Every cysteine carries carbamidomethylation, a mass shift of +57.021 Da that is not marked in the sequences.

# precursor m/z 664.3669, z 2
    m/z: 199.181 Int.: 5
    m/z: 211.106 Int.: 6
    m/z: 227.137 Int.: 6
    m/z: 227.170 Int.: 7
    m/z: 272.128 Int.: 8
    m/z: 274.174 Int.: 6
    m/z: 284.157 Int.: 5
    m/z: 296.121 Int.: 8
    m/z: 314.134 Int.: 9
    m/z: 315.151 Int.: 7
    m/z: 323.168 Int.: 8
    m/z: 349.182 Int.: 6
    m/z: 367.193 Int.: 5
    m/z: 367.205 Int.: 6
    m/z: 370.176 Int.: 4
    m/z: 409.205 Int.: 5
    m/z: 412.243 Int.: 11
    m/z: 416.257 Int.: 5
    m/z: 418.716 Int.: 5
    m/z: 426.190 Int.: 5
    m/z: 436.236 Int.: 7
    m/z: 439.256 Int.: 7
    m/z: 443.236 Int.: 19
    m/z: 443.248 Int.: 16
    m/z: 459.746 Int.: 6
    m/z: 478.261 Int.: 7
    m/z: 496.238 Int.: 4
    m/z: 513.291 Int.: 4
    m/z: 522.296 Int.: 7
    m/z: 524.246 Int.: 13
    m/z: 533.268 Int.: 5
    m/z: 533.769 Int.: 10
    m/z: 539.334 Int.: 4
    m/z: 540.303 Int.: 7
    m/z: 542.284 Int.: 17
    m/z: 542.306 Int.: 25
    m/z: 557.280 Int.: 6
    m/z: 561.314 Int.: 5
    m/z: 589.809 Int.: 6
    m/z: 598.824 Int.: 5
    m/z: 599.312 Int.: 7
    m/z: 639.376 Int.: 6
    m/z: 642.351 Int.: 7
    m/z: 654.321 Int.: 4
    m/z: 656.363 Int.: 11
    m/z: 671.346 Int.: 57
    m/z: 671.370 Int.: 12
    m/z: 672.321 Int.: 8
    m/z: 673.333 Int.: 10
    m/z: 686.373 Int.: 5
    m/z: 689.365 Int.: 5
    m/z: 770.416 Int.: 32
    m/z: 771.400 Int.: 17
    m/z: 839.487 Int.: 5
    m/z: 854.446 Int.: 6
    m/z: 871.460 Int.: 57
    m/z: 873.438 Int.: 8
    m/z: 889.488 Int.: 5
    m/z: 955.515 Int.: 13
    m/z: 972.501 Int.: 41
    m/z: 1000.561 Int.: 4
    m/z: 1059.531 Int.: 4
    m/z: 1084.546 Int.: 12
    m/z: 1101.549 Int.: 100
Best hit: unidentified
Measured neutral mass: 1326.719 Da

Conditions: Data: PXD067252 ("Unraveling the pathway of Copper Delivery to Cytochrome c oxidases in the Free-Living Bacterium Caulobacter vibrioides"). The sample was prepared from Caulobacter vibrioides NA1000. Sample details: strain: NA1000; material: whole cells. Proteins were digested with trypsin. Spectra were acquired on timsTOF Pro.